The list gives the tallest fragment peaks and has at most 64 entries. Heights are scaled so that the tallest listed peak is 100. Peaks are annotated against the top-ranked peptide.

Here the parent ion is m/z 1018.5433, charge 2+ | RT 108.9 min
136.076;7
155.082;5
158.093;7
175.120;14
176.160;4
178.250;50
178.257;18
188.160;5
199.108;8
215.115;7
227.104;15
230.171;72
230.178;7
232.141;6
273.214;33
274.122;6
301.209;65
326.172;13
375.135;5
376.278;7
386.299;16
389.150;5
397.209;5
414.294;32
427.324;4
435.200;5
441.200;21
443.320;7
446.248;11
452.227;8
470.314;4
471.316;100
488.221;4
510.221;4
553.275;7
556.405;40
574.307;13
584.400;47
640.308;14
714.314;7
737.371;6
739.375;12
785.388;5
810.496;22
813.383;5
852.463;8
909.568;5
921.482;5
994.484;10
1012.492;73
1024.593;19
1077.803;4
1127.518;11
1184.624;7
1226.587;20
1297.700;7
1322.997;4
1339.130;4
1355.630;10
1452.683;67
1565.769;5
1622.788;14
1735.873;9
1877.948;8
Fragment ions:
136.076,imm(Y)
158.093,y1-NH3
175.120,y1
199.108,int(PE-CO)
215.115,y2-NH3
227.104,int(PE)
230.171,cleaved tag
232.141,y2
273.214,a1
274.122,int(C[Carbamidomethyl]L)
301.209,b1
326.172,int(PEV)
375.135,int(VDC[Carbamidomethyl])
386.299,a2
389.150,int(DC[Carbamidomethyl]L)
397.209,int(GLPE)
414.294,b2
435.200,y4-NH3
441.200,int(PEVD)
443.320,a3
452.227,y4
471.316,b3
488.221,int(VDC[Carbamidomethyl]L)
553.275,y5
556.405,a4
584.400,b4
640.308,y6
714.314,int(PEVDC[Carbamidomethyl]L)
739.375,y7
810.496,b6
852.463,y8
909.568,b7
994.484,y9-H2O
1012.492,y9
1024.593,b8
1127.518,y10
1184.624,b9
1226.587,y11
1297.700,b10
1355.630,y12
1452.683,y13
1565.769,y14
1622.788,y15
1735.873,y16
Rank 1: [TMT6plex]-ALGLPEVDC[Carbamidomethyl]LVSTGYGR
Est. probability: 0.99
Mods: a TMT 6/10/11-plex tag on the N-terminus and carbamidomethylation on C9; Formula: C86[13C]4H147N22[15N]O28S; Bonds covered: 15 of 16; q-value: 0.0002; Source protein: CoA-substrate-specific enzyme activase (Dhaf_4398, B8FVK1); Residues: 59-75; Protein's organism: Desulfitobacterium hafniense; Measured neutral mass: 2035.072 Da; Order not fixed by the main ion series: G14-Y15

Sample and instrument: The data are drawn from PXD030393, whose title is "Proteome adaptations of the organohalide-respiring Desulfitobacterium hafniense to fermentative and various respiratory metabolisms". This one is from Desulfitobacterium hafniense DCB-2. Sample conditions: strain: DCB-2; material: cells; extract: OFF-Gel peptide fraction; fraction: 02. Cleaved with trypsin. Precursors were fragmented using HCD; instrument: Orbitrap Fusion Lumos.